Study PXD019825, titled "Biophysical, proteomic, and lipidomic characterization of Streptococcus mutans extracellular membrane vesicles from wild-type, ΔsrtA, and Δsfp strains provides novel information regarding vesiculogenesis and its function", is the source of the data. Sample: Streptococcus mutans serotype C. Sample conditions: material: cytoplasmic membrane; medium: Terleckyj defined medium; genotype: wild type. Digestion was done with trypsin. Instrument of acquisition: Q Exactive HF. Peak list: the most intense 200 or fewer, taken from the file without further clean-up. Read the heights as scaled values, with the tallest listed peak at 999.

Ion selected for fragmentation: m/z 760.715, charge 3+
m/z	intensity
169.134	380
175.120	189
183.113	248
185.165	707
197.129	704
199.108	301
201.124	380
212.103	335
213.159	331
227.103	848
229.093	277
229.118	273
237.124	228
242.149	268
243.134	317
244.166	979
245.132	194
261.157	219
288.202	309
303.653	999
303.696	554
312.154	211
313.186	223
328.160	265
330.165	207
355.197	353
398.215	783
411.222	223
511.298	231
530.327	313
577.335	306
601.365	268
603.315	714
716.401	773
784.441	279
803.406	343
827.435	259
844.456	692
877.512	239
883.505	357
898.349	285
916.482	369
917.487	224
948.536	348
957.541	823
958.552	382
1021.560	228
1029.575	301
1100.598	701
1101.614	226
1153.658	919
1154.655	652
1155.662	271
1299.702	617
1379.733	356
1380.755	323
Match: GTATYDGMALAQAIIEYIHNK [0.90]
PTMs: none; Theoretical neutral mass: 2279.1256 Da; Matched intensity: 19%; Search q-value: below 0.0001; Protein match: DNA mismatch repair protein MutS (mutS, Q8DRW8); Location: 686-706; Neutral mass: 2279.123 Da; Order taken from the database: G1-L10, A11-Q12, E16-Y17, N20-K21
Annotated peaks: 398.22 (y3) | 1100.60 (y9) | 1299.70 (y11) | 916.48 (y7) | 803.41 (y6) | 212.10 (b3-H2O) | 1029.58 (y8) | 827.44 (y15-H2O 2+) | 511.30 (y4) | 917.49 (y7 M+1) | 261.16 (y2)